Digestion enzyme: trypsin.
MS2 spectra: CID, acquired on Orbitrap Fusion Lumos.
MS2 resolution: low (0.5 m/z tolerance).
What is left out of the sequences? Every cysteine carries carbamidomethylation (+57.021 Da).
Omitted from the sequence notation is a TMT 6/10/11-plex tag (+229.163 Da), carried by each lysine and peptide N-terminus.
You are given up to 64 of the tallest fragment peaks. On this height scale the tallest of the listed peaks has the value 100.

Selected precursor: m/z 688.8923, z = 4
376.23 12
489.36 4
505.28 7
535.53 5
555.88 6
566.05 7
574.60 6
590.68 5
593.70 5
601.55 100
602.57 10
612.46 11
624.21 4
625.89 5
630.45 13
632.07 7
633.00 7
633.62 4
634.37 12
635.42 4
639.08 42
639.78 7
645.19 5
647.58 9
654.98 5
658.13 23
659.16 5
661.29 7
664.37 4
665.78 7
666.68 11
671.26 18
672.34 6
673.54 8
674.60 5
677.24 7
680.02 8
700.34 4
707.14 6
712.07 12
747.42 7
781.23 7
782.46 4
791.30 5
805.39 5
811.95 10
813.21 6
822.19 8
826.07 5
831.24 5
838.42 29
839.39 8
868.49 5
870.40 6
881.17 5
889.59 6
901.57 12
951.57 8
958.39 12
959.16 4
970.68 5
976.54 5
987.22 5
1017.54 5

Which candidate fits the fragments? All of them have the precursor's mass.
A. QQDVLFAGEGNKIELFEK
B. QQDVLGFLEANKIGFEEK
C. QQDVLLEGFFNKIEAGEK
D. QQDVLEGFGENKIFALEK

Choice B (QQDVLGFLEANKIGFEEK).

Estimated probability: 99%
Identified fragments: 376.23 (y1+), 505.28 (y2+), 630.45 (b9++), 634.37 (y3+), 635.42 (y3+ iso1), 647.58 (y13+++), 700.34 (b4+), 712.07 (y8++ or y15-H2O+++), 747.42 (y9++), 811.95 (y10++), 838.42 (y5+), 839.39 (y5+ iso1), 868.49 (y11++), 870.40 (b6+), 901.57 (b12++), 951.57 (y6+), 958.39 (b13++), 1017.54 (b7+)